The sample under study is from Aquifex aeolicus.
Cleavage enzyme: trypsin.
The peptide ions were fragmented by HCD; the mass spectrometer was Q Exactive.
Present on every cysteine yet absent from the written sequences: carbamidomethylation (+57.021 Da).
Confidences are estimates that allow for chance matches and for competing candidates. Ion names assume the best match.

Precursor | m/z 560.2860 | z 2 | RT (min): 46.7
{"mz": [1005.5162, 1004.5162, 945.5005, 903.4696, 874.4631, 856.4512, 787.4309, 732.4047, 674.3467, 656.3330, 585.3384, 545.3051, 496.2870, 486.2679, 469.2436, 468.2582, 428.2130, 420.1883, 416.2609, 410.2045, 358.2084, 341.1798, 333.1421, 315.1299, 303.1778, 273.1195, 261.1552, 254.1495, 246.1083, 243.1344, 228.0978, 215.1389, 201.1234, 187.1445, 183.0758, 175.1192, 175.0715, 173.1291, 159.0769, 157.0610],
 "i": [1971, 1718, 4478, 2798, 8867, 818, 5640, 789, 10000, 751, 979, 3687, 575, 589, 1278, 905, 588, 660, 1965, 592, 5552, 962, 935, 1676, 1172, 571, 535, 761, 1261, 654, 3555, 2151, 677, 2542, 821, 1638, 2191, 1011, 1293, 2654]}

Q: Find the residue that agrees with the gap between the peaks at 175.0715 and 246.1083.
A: Difference 71.0368, in line with alanine (A) (residue mass 71.0371).

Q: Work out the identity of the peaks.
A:
b2-H2O: 157.0610
int(SA): 159.0769
int(SL-CO): 173.1291
b2: 175.0715
y1: 175.1192
int(SL): 201.1234
int(LE-CO): 215.1389
b3-H2O: 228.0978
int(LE): 243.1344
b3: 246.1083
y2: 303.1778
b4-H2O: 315.1299
b4: 333.1421
y3: 416.2609
b5-H2O: 428.2130
y4: 545.3051
y5-H2O: 656.3330
y5: 674.3467
y6: 787.4309
y7-H2O: 856.4512
y7: 874.4631
y8: 945.5005

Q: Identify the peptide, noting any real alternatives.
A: SSASLEEIQR
Chance of being right: 0.99

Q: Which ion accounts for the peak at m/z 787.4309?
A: m/z 787.4309 = y6; the last 6 residues (LEEIQR), charge 1+.

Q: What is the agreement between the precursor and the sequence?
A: m/z (calc) = 560.2857; error = +0.6 ppm.